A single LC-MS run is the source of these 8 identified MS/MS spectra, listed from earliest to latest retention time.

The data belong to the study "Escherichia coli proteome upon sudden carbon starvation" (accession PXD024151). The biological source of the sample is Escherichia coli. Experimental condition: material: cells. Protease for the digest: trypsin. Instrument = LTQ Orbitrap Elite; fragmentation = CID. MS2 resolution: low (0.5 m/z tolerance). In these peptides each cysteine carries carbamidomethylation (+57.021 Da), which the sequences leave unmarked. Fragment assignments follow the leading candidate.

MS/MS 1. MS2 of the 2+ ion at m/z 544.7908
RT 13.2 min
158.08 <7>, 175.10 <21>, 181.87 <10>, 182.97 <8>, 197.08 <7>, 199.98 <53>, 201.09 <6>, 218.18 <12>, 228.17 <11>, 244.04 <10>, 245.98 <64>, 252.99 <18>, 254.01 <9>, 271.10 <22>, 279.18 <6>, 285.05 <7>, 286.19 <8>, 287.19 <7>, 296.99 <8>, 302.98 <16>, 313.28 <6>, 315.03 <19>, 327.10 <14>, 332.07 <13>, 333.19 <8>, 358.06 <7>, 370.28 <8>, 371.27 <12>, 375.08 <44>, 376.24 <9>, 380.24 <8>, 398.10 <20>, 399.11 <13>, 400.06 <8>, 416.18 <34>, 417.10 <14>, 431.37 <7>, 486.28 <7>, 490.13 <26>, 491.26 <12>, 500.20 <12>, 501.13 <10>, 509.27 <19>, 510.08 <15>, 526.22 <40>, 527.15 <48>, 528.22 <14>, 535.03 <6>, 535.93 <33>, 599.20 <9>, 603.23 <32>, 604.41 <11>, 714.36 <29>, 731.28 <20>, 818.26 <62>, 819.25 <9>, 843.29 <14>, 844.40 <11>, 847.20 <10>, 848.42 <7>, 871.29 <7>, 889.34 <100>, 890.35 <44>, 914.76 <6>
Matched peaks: 158.08 is y1-NH3, 175.10 is y1, 199.98 is b2, 245.98 is y2, 252.99 is b3-H2O, 271.10 is b3, 375.08 is y3, 376.24 is y3 13C, 486.28 is b5, 490.13 is y4, 509.27 is y9++, 535.93 is prec-H2O++, 599.20 is b6, 603.23 is y5, 604.41 is y5 13C, 714.36 is b7, 731.28 is y6, 818.26 is y7, 819.25 is y7 13C, 843.29 is b8, 871.29 is y8-H2O, 889.34 is y8, 890.35 is y8 13C
Candidate: AKASQLDEAR
ID confidence: 99%
PTMs: none
Intensity explained: 56%
Cleavages seen: 9 of 9
Organism: Escherichia coli
Measured neutral mass: 1087.567 Da

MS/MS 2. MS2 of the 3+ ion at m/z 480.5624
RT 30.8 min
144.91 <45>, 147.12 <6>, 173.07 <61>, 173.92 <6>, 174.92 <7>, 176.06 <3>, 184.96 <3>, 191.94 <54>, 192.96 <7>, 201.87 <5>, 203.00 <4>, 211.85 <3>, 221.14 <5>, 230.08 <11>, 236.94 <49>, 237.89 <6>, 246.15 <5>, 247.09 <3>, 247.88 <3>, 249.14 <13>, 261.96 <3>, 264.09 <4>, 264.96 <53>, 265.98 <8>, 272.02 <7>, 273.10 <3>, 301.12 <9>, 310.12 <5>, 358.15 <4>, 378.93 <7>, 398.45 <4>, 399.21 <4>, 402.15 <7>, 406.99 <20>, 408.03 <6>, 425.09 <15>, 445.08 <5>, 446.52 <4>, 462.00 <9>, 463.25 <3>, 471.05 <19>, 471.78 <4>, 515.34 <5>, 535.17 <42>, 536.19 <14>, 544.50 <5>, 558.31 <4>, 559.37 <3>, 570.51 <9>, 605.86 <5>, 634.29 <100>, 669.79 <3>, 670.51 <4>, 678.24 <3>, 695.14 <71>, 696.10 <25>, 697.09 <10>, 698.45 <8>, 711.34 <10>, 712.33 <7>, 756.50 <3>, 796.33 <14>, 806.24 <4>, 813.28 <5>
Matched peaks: 147.12 is y1, 173.07 is b2, 230.08 is b3, 301.12 is b4, 358.15 is y3-NH3, 570.51 is y9++, 605.86 is y10++, 634.29 is y6 or y11++, 669.79 is y12++
Candidate: TAGAYWRGDSNNK
ID confidence: 99%
PTMs: none
Intensity explained: 24%
Cleavages seen: 5 of 12
Organism: Escherichia coli
Measured neutral mass: 1438.665 Da

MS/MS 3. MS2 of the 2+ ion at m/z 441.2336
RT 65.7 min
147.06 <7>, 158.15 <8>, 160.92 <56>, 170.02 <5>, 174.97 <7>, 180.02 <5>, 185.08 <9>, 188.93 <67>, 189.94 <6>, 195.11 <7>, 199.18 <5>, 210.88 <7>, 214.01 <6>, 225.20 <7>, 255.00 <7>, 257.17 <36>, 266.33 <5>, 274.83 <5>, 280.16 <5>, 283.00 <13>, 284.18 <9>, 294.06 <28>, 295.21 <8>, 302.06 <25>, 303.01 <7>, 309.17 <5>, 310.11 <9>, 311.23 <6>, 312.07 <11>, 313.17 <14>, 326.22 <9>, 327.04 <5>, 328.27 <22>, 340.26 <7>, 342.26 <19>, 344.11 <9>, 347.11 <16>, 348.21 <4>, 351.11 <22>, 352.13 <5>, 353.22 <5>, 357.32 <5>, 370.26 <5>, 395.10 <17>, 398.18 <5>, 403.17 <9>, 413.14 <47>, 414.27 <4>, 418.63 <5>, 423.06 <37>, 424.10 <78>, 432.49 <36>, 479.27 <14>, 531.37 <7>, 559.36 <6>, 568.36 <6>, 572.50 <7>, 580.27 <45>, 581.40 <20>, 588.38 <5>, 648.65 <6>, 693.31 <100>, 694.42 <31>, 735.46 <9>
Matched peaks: 147.06 is y1, 160.92 is a2, 188.93 is b2, 294.06 is y2, 302.06 is b3, 347.11 is y6++, 351.11 is y3, 352.13 is y3 13C, 403.17 is b4, 413.14 is y7++, 432.49 is prec-H2O++, 479.27 is y4, 580.27 is y5, 581.40 is y5 13C, 693.31 is y6, 694.42 is y6 13C
Candidate: GMLTQGFK
ID confidence: 99%
PTMs: none
Intensity explained: 52%
Cleavages seen: 7 of 7
Organism: Escherichia coli
Measured neutral mass: 880.453 Da

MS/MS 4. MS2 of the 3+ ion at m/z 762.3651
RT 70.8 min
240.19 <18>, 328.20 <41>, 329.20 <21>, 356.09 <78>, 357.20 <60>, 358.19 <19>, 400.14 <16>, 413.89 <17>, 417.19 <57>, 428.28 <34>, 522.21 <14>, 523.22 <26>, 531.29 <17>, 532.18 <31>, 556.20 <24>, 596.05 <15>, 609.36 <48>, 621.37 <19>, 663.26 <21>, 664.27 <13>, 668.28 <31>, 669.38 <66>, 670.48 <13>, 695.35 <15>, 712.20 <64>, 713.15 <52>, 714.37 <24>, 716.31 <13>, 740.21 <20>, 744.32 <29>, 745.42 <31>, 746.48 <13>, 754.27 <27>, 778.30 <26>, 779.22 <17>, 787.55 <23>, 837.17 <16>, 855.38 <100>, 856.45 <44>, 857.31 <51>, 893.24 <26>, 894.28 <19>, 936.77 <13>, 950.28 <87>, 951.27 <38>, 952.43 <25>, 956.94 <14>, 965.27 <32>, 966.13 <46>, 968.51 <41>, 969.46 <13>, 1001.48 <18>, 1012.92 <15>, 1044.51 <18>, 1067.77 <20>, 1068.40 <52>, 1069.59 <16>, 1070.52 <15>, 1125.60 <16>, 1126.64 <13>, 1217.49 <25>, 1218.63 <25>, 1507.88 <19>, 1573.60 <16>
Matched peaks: 356.09 is b4, 400.14 is y3-NH3, 417.19 is y3, 532.18 is y4, 609.36 is y11++, 663.26 is y5, 668.28 is b14++, 712.20 is b7, 745.42 is b16-H2O++, 754.27 is b16++, 778.30 is y6, 787.55 is y15++, 837.17 is y16++, 893.24 is y7, 894.28 is y7 13C, 950.28 is y8, 951.27 is y8 13C, 965.27 is y18++, 1068.40 is b11, 1069.59 is b11 13C, 1217.49 is y11, 1573.60 is y15
Candidate: KAGVPCVPGSDGPLGDDMDKNR
ID confidence: 99%
PTMs: only the fixed ones
Intensity explained: 41%
Cleavages seen: 10 of 21
Organism: Escherichia coli
Measured neutral mass: 2284.073 Da

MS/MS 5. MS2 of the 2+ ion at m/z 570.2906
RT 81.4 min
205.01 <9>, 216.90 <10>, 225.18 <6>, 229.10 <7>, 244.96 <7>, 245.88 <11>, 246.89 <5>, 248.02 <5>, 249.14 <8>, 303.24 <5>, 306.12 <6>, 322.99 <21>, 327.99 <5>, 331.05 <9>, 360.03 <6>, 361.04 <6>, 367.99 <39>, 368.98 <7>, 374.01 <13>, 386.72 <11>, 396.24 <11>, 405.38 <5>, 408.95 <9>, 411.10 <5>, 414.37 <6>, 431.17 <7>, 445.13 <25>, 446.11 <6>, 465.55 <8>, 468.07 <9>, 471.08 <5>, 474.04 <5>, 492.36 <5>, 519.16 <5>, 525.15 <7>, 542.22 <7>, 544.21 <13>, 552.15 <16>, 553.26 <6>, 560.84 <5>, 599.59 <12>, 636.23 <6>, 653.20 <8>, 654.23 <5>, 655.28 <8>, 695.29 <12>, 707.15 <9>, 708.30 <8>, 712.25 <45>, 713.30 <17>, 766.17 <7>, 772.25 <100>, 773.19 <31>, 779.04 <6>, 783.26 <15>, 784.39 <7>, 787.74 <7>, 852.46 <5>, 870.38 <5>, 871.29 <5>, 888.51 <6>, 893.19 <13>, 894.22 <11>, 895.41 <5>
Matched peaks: 205.01 is b2, 303.24 is y2, 367.99 is b3, 368.98 is b3 13C, 374.01 is y3, 386.72 is y7++, 445.13 is y4, 446.11 is y4 13C, 468.07 is y8++, 544.21 is y5, 695.29 is b6, 766.17 is b7, 772.25 is y7, 773.19 is y7 13C
Candidate: GFYPMVAAQR
ID confidence: 99%
PTMs: none
Intensity explained: 40%
Cleavages seen: 6 of 9
Organism: Escherichia coli
Measured neutral mass: 1138.567 Da

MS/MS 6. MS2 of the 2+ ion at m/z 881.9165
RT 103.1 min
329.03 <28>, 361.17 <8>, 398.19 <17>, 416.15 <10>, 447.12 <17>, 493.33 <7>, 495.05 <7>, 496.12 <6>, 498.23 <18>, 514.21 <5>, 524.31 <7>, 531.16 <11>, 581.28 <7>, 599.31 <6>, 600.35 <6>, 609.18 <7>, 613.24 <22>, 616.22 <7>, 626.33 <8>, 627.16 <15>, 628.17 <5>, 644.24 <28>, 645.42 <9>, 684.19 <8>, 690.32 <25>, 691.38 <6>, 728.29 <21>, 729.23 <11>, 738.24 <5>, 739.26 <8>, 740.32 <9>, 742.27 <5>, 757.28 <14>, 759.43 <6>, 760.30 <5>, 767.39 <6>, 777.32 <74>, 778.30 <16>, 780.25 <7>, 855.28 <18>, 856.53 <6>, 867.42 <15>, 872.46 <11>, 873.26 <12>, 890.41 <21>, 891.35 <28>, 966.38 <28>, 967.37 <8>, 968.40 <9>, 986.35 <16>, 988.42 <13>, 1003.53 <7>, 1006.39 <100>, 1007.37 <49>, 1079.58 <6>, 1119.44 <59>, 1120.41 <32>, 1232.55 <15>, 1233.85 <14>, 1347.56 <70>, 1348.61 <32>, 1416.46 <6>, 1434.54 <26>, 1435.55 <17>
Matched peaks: 329.03 is b3, 361.17 is y3, 398.19 is b4-H2O, 416.15 is b4, 498.23 is y4, 514.21 is b5-NH3, 531.16 is b5, 613.24 is y5, 616.22 is a6, 626.33 is b6-H2O, 627.16 is b6-NH3, 628.17 is b6-NH3 13C, 644.24 is b6, 645.42 is b6 13C, 728.29 is y6, 729.23 is y6 13C, 739.26 is b7-H2O, 740.32 is b7-NH3, 757.28 is b7, 767.39 is y13++, 855.28 is b8-NH3, 872.46 is b8, 891.35 is y7, 988.42 is y8-H2O, 1006.39 is y8, 1007.37 is y8 13C, 1119.44 is y9, 1120.41 is y9 13C, 1232.55 is y10, 1347.56 is y11, 1348.61 is y11 13C, 1434.54 is y12, 1435.55 is y12 13C
Candidate: NDVSDLIDYDDHTLK
ID confidence: 99%
PTMs: none
Intensity explained: 66%
Cleavages seen: 11 of 14
Organism: Escherichia coli
Measured neutral mass: 1761.818 Da

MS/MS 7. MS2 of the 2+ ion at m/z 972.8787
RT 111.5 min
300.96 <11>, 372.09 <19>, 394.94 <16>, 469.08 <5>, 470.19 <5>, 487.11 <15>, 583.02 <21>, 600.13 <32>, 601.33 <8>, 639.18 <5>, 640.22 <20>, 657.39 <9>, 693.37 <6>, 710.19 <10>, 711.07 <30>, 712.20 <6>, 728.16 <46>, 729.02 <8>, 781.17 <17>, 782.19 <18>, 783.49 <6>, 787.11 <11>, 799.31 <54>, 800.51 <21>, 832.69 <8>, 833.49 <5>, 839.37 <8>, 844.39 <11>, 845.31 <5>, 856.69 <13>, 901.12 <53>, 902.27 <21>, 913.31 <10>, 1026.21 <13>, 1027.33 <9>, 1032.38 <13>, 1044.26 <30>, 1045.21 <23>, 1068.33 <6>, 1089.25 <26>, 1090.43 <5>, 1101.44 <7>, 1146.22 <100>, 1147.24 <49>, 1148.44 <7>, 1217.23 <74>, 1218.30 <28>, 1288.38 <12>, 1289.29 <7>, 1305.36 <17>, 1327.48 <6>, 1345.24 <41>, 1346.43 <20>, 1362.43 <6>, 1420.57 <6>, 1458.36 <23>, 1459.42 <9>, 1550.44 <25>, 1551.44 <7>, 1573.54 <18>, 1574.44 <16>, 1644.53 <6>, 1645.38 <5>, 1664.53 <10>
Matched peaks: 300.96 is b3, 372.09 is b4, 394.94 is y4, 469.08 is b5-H2O, 487.11 is b5, 583.02 is y6, 600.13 is b6, 601.33 is b6 13C, 639.18 is b7-H2O, 640.22 is y7 or b7-NH3, 710.19 is b8-H2O, 711.07 is b8-NH3, 712.20 is b8-NH3 13C, 728.16 is b8, 729.02 is b8 13C, 781.17 is b9-H2O, 782.19 is b9-NH3, 787.11 is y8, 799.31 is b9, 839.37 is b10-NH3, 901.12 is y10, 902.27 is y10 13C, 913.31 is b11, 1026.21 is b12-H2O, 1027.33 is b12-H2O 13C, 1032.38 is y11, 1044.26 is b12, 1045.21 is b12 13C, 1089.25 is y12, 1090.43 is y12 13C, 1101.44 is b13, 1146.22 is y13, 1147.24 is y13 13C, 1217.23 is y14, 1218.30 is y14 13C, 1288.38 is y15 or b15-NH3, 1305.36 is b15, 1345.24 is y16, 1346.43 is y16 13C, 1362.43 is b16, 1458.36 is y17, 1459.42 is y17 13C, 1550.44 is b18, 1551.44 is b18 13C, 1573.54 is y18, 1574.44 is y18 13C, 1644.53 is y19, 1645.38 is y19 13C, 1664.53 is b20
Candidate: NDAADLGAAGGMGGM(+15.99)GGMGGMM
ID confidence: 85%
Runners-up: NDAADLGAAGGMGGMGGM(+15.99)GGMM 15%
The site of the modification is ambiguous.
PTMs: oxidation on M15
Intensity explained: 90%
Cleavages seen: 15 of 21
Organism: Escherichia coli
Measured neutral mass: 1943.743 Da

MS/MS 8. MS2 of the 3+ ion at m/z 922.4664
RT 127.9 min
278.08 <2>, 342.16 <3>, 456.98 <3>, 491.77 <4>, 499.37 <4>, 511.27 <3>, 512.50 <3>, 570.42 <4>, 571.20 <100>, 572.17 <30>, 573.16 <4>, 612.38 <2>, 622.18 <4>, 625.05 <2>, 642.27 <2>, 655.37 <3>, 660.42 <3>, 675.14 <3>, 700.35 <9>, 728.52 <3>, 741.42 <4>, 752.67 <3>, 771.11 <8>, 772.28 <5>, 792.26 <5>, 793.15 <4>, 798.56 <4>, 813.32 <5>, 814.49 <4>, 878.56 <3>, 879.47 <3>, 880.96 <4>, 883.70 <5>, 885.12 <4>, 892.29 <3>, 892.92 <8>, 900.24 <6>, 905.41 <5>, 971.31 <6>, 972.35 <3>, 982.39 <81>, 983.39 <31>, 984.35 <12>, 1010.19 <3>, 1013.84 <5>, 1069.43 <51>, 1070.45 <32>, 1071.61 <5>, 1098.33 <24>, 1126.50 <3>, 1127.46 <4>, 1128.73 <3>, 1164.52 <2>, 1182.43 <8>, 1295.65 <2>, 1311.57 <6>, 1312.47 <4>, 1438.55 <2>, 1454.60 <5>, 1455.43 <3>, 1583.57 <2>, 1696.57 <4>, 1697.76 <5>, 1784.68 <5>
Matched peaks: 491.77 is y8++, 982.39 is y8, 1069.43 is y9, 1070.45 is y9 13C, 1098.33 is b10, 1164.52 is y10-H2O, 1182.43 is y10, 1311.57 is y11, 1312.47 is y11 13C, 1454.60 is b13, 1455.43 is b13 13C, 1583.57 is b14
Candidate: QSLSKVLLNDKNNELSDGTNFWDK
ID confidence: 90%
PTMs: none
Intensity explained: 38%
Cleavages seen: 5 of 23
Measured neutral mass: 2764.377 Da